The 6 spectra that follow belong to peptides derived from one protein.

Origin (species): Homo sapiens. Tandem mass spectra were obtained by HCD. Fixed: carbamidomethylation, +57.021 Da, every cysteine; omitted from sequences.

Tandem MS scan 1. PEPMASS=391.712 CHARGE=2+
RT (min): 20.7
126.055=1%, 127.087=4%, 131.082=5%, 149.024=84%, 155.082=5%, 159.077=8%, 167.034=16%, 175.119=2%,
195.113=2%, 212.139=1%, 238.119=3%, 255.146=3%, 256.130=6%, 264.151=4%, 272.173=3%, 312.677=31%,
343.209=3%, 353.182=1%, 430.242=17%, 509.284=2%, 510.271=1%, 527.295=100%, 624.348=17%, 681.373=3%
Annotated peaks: y1+ = 175.119, y2+ = 272.173, y3+ = 343.209, y4+ = 430.242, y5+ = 527.295, y5++ = 264.151, y6+ = 624.348, y6++ = 312.677, y7+ = 681.373, b2+ = 159.077, b3+ = 256.130, b4+ = 353.182, y2-NH3+ = 255.146, y5-H2O+ = 509.284, y5-NH3+ = 510.271, b3-H2O+ = 238.119, a2+ = 131.082, int. GP-CO = 127.087, int. GP = 155.082, int. PP = 195.113
Sequence: TGPPSAPR
ID confidence: 99%
Lower-ranked matches: none found

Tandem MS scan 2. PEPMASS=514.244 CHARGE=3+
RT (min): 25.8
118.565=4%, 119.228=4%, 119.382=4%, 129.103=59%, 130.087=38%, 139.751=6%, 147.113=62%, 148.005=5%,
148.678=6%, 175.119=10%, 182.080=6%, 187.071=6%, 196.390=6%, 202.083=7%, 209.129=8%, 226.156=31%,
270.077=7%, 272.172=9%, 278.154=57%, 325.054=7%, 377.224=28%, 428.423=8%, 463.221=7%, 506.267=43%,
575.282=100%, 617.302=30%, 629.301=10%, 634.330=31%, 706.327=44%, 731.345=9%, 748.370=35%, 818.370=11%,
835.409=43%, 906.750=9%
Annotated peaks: y1+ = 147.113, y2+ = 278.154, y3+ = 377.224, y4+ = 506.267, y5+ = 634.330, y6+ = 748.370, y7+ = 835.409, b2+ = 226.156, b5+ = 575.282, b6+ = 706.327, y1-H2O+ = 129.103, y1-NH3+ = 130.087, y5-NH3+ = 617.302, y6-NH3+ = 731.345, y7-NH3+ = 818.370, b2-NH3+ = 209.129, int. GE = 187.071, int. SN = 202.083
Sequence: KPYGEMSNQEVMK
ID confidence: 99%
Lower-ranked matches: none found

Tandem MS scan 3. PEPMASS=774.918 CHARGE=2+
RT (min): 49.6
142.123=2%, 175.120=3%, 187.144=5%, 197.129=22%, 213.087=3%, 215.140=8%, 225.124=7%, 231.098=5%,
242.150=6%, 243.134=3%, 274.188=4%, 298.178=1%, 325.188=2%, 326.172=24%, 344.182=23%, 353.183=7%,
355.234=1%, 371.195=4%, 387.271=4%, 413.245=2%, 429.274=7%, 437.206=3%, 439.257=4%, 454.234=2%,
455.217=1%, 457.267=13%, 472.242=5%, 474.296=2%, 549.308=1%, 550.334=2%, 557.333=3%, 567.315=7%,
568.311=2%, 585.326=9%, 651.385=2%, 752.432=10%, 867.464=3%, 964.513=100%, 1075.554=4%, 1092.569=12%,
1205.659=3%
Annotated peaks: y1+ = 175.120, y2+ = 274.188, y3+ = 387.271, y4+ = 550.334, y5+ = 651.385, y6+ = 752.432, y7+ = 867.464, y8+ = 964.513, y9+ = 1092.569, y10+ = 1205.659, b2+ = 215.140, b3+ = 344.182, b4+ = 457.267, b5+ = 585.326, y9-NH3+ = 1075.554, b2-H2O+ = 197.129, b3-H2O+ = 326.172, b4-H2O+ = 439.257, b5-H2O+ = 567.315, a2+ = 187.144, a4+ = 429.274, a5+ = 557.333, int. PD = 213.087, int. EL-H2O = 225.124, int. TE = 231.098, int. LQ = 242.150, int. EL = 243.134, int. ELQ-H2O = 353.183, int. ELQ = 371.195, int. LQPD = 454.234, int. TELQ = 472.242
Sequence: LTELQPDTTYIVR
ID confidence: 99%
Lower-ranked matches: none found

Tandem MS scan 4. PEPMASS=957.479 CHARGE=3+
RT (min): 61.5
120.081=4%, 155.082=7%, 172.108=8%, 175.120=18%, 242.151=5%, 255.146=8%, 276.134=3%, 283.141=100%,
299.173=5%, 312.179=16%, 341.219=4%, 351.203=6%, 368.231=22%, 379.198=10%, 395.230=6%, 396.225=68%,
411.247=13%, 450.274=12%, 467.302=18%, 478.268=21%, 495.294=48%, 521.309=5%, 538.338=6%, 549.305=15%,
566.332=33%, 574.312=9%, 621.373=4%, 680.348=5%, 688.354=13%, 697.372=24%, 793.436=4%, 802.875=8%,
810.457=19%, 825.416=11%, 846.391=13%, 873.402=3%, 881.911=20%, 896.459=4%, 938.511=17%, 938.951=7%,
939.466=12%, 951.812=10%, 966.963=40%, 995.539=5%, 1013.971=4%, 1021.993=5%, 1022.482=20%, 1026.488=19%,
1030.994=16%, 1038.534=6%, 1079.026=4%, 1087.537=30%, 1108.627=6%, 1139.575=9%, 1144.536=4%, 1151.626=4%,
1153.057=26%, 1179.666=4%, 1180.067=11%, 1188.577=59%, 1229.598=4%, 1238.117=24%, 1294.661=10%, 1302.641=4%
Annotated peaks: y1+ = 175.120, y2+ = 312.179, y3+ = 411.247, y4+ = 574.312, y5+ = 688.354, y6+ = 825.416, y7+ = 939.466, y8+ = 1026.488, y9+ = 1139.575, y10+ = 1302.641, y13++ = 802.875, y14++ = 846.391, y15++ = 881.911, y17++ = 966.963, y18++ = 1030.994, y19++ = 1087.537, y20++ = 1153.057, y21++ = 1188.577, y22++ = 1238.117, y23++ = 1294.661, b2+ = 155.082, b3+ = 283.141, b4+ = 396.225, b5+ = 495.294, b6+ = 566.332, b7+ = 697.372, b8+ = 810.457, b9+ = 938.511, b10+ = 995.539, b11+ = 1108.627, b12+ = 1179.666, y15-NH3++ = 873.402, y18-H2O++ = 1021.993, y18-NH3++ = 1022.482, y19-NH3++ = 1079.026, y20-NH3++ = 1144.536, y21-NH3++ = 1180.067, y22-NH3++ = 1229.598, b4-NH3+ = 379.198, b5-NH3+ = 478.268, b6-NH3+ = 549.305, b7-NH3+ = 680.348, b8-NH3+ = 793.436, a3+ = 255.146, a4+ = 368.231, a5+ = 467.302, a6+ = 538.338, precursor-NH3+++ = 951.812, int. QL = 242.151, int. GQL = 299.173, int. QLV = 341.219
Sequence: PGQLVAMLQGIASGMNYLSNHNYVHR
ID confidence: 99%
Lower-ranked matches: none found

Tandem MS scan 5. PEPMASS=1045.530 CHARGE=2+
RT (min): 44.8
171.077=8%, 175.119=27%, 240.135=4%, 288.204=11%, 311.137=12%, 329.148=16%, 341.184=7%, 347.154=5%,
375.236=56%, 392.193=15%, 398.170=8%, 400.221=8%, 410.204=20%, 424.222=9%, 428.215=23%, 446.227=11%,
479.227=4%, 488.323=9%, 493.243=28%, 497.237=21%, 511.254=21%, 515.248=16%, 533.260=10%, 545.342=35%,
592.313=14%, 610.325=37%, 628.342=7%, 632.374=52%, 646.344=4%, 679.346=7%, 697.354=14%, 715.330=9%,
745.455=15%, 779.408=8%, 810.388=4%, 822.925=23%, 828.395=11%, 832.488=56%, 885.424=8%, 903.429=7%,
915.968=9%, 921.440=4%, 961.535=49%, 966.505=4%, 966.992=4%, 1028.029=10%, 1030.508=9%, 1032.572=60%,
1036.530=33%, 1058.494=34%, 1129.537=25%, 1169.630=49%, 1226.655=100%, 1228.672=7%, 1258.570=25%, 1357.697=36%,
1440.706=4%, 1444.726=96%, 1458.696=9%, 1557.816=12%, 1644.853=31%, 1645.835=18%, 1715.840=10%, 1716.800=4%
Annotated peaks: y1+ = 175.119, y2+ = 288.204, y3+ = 375.236, y4+ = 488.323, y5+ = 545.342, y6+ = 632.374, y7+ = 745.455, y8+ = 832.488, y9+ = 961.535, y10+ = 1032.572, y11+ = 1169.630, y12+ = 1226.655, y13+ = 1357.697, y13++ = 679.346, y14+ = 1444.726, y15+ = 1557.816, y15++ = 779.408, y16+ = 1644.853, y16++ = 822.925, y18++ = 915.968, y19++ = 966.505, b4+ = 347.154, b5+ = 446.227, b6+ = 533.260, b7+ = 646.344, b10+ = 921.440, b11+ = 1058.494, b12+ = 1129.537, b13+ = 1258.570, b15+ = 1458.696, b18+ = 1715.840, b4-H2O+ = 329.148, b5-H2O+ = 428.215, b6-H2O+ = 515.248, b7-H2O+ = 628.342, b10-H2O+ = 903.429, a11+ = 1030.508, precursor-H2O++ = 1036.530
Sequence: ASTSVSISMGHAESLSGLSLR
ID confidence: 99%
Lower-ranked matches: none found

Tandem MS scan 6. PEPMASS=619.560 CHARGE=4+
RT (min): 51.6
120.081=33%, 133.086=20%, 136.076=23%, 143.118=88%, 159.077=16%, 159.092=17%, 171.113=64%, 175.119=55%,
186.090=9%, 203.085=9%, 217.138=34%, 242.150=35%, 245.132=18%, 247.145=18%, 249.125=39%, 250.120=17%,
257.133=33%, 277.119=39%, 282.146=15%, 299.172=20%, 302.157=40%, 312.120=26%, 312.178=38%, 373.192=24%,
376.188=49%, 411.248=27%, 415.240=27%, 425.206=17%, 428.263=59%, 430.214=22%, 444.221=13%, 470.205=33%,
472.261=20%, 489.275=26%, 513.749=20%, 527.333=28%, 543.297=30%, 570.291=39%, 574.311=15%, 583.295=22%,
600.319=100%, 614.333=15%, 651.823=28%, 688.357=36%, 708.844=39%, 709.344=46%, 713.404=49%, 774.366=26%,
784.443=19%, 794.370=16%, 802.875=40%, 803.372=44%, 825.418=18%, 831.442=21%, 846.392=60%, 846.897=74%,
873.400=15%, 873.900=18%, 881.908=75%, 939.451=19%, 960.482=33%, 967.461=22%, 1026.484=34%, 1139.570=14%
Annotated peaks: y1+ = 175.119, y2+ = 312.178, y3+ = 411.248, y4+ = 574.311, y5+ = 688.357, y6+ = 825.418, y7+ = 939.451, y8+ = 1026.484, y8++ = 513.749, y9+ = 1139.570, y9++ = 570.291, y10++ = 651.823, y11++ = 708.844, y12++ = 774.366, y13++ = 802.875, y14++ = 846.392, y15++ = 881.908, b2+ = 171.113, b3+ = 302.157, b4+ = 415.240, b5+ = 543.297, b6+ = 600.319, b7+ = 713.404, b8+ = 784.443, y13-NH3++ = 794.370, y15-NH3++ = 873.400, b6-NH3+ = 583.295, a2+ = 143.118, int. AS = 159.077, int. QG = 186.090, int. AM = 203.085, int. ML-CO = 217.138, int. LQ = 242.150, int. ML = 245.132, int. LQG = 299.172, int. MLQ = 373.192, int. MLQG = 430.214, imm Y = 136.076, y11++ isotope = 709.344, y13++ isotope = 803.372, y14++ isotope = 846.897, y15-NH3++ isotope = 873.900
Sequence: VAMLQGIASGMNYLSNHNYVHR
ID confidence: 99%
Lower-ranked matches: none found

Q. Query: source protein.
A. Ephrin type-A receptor 1 (EPHA1, P21709).

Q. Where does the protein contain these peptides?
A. TGPPSAPR (330-337), ASTSVSISMGHAESLSGLSLR (434-454), LTELQPDTTYIVR (503-515), PGQLVAMLQGIASGMNYLSNHNYVHR (723-748), VAMLQGIASGMNYLSNHNYVHR (727-748), KPYGEMSNQEVMK (825-837).

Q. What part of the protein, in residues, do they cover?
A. 81/976 residues (8%).